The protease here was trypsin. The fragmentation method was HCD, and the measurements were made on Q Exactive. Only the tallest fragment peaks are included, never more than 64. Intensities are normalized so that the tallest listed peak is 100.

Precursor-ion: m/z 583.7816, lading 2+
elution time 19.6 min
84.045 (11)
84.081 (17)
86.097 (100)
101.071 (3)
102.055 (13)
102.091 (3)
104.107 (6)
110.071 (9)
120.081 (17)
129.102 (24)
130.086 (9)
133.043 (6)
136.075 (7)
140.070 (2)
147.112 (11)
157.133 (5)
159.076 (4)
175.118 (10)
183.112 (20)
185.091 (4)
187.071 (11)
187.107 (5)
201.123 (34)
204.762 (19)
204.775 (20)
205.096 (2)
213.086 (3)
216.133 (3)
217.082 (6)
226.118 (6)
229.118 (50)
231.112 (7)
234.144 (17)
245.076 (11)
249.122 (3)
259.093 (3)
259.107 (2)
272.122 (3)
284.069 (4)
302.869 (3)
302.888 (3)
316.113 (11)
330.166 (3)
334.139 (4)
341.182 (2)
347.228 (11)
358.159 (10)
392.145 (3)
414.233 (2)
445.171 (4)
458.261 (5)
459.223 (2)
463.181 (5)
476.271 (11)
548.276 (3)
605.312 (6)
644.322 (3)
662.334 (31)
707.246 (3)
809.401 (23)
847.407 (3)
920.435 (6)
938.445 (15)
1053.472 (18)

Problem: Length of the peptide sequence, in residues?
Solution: 10 residues long.

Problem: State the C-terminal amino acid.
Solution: K = lysine.

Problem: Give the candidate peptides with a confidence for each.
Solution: LDEFGEQ(deam)LSK
P(correct): 99%
Could also be: n/a

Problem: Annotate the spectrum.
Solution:
imm. E-H2O	84.045
imm. K-NH3	84.081
imm. L/I	86.097
imm. E	102.055
imm. F	120.081
y1-H2O	129.102
y1-NH3	130.086
y1	147.112
int GE-CO	159.076
int GE	187.071
a2	201.123
int FG	205.096
y2-H2O	216.133
int DE-CO	217.082
b2	229.118
y2	234.144
int DE	245.076
int EQ(deam)	259.093
int GEQ(deam)	316.113
a3	330.166
int EFG	334.139
y3	347.228
b3	358.159
int DEF	392.145
y4-H2O	458.261
int EFGE	463.181
y4	476.271
y5	605.312
y6-H2O	644.322
y6	662.334
y7	809.401
y8-H2O	920.435
y8	938.445
y9	1053.472

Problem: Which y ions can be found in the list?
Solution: y1, y2, y3, y4, y5, y6, y7, y8 and y9.

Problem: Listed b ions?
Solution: b2 and b3.